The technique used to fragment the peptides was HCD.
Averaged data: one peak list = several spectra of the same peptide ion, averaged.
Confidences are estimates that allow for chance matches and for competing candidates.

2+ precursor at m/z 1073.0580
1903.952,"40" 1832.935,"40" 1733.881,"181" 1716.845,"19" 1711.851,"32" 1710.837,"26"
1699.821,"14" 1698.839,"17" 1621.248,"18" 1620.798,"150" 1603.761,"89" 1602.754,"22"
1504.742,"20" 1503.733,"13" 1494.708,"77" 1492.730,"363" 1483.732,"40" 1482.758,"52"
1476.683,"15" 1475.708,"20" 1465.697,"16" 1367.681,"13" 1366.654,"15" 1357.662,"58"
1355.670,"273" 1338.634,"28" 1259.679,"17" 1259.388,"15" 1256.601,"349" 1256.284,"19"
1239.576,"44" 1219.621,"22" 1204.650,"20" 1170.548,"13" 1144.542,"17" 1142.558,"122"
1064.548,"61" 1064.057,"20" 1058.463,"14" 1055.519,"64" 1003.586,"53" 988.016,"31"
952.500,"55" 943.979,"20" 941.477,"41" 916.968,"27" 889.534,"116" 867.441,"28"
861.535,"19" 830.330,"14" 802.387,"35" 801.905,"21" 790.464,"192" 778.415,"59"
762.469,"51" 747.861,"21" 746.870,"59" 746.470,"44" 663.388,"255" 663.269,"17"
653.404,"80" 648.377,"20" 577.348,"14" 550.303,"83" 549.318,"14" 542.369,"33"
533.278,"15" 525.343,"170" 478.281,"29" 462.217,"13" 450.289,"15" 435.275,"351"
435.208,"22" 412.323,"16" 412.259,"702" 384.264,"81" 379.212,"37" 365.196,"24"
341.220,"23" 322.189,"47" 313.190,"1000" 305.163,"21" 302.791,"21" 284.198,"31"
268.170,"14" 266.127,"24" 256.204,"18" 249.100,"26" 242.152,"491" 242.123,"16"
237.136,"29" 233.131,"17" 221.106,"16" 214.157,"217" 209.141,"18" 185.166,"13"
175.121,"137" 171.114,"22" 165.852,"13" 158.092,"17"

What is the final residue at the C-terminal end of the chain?
Arginine, R.

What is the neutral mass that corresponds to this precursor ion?
Take the m/z, subtract 1.00728, multiply what remains by 2, and you get 2144.101 Da.

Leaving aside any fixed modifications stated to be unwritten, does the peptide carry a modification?
Yes, the peptide bears carbamidomethylation on the N-terminus.

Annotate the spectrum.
{"175.121": "y1 +R", "322.189": "y2 +F", "435.275": "y3 +L", "550.303": "y4 +D", "663.388": "y5 +I", "778.415": "y6 +D", "941.477": "y7 +Y", "1055.519": "y8 +N", "1142.558": "y9 +S", "1256.601": "y10 +N", "1355.670": "y11 +V", "1492.730": "y12 +H", "746.870": "y12²⁺", "1620.798": "y13 +Q", "1733.881": "y14 +L", "867.441": "y14²⁺", "1832.935": "y15 +V", "916.968": "y15²⁺", "952.500": "y16²⁺ +A", "988.016": "y17²⁺ +A", "171.114": "b1 +(cam)-I", "242.152": "b2 +A", "313.190": "b3 +A", "412.259": "b4 +V", "525.343": "b5 +L", "653.404": "b6 +Q", "790.464": "b7 +H", "889.534": "b8 +V", "1003.586": "b9 +N", "1204.650": "b11 +SN", "1482.758": "b13 +YD", "158.092": "y1-NH3", "305.163": "y2-NH3", "533.278": "y4-NH3", "1239.576": "y10-NH3", "1338.634": "y11-NH3", "1475.708": "y12-NH3", "1603.761": "y13-NH3", "802.387": "y13-NH3²⁺", "1716.845": "y14-NH3", "943.979": "y16-NH3²⁺", "214.157": "a2", "384.264": "a4", "762.469": "a7", "861.535": "a8", "1064.057": "p-H2O²⁺", "1064.548": "p-NH3²⁺", "209.141": "int HV-CO", "237.136": "int HV", "266.127": "int QH", "284.198": "int AVL", "341.220": "int VLQ", "365.196": "int QHV", "379.212": "int LQH", "478.281": "int VLQH"}

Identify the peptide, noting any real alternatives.
(cam)-IAAVLQHVNSNYDIDLFR
Estimated confidence: confident, 99%
Other contenders: -

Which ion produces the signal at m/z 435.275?
m/z 435.275 is due to y3, that is, the last 3 residues (LFR), charge 1+.